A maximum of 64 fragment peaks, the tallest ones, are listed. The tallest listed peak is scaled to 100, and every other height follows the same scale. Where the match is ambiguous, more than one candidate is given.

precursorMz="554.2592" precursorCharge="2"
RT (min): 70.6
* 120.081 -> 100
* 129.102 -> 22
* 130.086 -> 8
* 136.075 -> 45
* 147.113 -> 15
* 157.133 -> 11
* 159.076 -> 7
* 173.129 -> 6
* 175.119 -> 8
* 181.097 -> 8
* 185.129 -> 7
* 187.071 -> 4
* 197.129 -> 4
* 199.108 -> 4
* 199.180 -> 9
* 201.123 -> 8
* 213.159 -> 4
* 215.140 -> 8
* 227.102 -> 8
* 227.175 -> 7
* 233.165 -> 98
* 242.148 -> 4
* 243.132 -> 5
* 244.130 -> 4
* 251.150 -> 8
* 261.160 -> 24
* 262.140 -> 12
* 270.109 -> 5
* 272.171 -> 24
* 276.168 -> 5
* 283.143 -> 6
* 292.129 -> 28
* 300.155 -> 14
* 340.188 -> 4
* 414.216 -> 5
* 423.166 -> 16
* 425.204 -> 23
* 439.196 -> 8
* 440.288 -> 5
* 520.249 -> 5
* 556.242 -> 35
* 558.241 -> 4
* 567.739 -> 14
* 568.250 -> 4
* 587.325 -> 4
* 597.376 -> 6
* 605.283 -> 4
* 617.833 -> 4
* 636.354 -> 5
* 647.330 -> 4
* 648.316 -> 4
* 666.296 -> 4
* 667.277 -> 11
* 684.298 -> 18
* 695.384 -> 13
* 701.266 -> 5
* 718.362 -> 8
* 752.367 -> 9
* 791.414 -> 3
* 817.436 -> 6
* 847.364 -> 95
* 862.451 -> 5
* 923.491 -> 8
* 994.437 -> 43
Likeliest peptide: LFYQMYDK - 99%
PTMs: none
Molecular formula: C53H74N10O14S
Theoretical neutral mass: 1106.5107 Da
Backbone bonds with an ion: 7 of 7
Order not shown by the fragments: none
Peak assignments: 120.081 is imm. F; 129.102 is y1-H2O; 130.086 is y1-NH3; 136.075 is imm. Y; 147.113 is y1; 233.165 is a2; 244.130 is y2-H2O; 261.160 is b2; 262.140 is y2; 270.109 is y4-NH3++; 292.129 is internal YQ; 423.166 is internal YQM; 425.204 is y3; 439.196 is internal FYQ; 556.242 is y4; 666.296 is b5-NH3; 667.277 is y5-NH3; 684.298 is y5; 847.364 is y6; 994.437 is y7

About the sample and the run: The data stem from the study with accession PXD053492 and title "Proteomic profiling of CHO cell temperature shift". Organism: Cricetulus griseus. Experimental condition: strain: CHO-K1 (monoclonal antibody producing); material: cells; medium: SFM-II; treatment: 37 °C (no shift). Cleaved with trypsin. The fragmentation method was HCD, and the measurements were made on Orbitrap Eclipse.